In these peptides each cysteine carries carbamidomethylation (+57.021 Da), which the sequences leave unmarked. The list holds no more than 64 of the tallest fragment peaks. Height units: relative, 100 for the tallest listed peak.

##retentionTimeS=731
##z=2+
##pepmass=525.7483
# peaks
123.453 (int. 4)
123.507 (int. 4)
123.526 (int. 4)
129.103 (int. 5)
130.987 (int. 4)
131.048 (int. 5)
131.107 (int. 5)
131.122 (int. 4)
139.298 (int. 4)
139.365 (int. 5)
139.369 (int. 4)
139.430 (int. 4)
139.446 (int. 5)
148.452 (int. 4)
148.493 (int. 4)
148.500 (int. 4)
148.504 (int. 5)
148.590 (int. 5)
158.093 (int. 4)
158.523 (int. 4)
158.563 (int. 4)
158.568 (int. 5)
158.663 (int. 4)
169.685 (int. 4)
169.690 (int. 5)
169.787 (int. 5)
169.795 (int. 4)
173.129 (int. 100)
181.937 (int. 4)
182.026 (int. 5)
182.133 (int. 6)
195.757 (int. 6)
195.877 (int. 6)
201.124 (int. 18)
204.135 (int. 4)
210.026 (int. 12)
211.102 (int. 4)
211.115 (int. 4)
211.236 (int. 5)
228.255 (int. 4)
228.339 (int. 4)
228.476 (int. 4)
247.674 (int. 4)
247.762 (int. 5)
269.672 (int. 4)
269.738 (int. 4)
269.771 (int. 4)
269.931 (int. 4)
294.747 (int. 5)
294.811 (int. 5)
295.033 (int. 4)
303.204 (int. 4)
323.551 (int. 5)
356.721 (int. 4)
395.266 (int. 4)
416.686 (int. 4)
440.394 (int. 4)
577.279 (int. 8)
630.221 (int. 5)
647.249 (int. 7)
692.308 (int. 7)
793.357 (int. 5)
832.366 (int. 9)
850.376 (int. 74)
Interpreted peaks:
ion	m/z
a2	173.129
y8	850.376
b2	201.124
y8-H2O	832.366
y5	577.279
y6	692.308
y1-H2O	129.103
y7	793.357
y2	204.135
y3	303.204
y8-H2O++	416.686
Best match: TVGTDCNVGK
Confidence in the match: confident, 99%
Molecular formula: C41H71N13O17S
Monoisotopic mass: 1049.4812 Da
Precursor mass error: +0.8 ppm
Cleavage: one end was not made by the enzyme

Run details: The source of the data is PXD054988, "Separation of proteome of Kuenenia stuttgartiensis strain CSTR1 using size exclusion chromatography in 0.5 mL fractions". Origin (species): Candidatus Kuenenia stuttgartensis. Recorded for this sample: run type: fraction series; strain: CSTR1; material: cell extract; extract: size exclusion fraction F17 (0.5 mL); fraction: F17. The digesting enzyme was trypsin. Fragmentation: HCD; instrument: Orbitrap Fusion.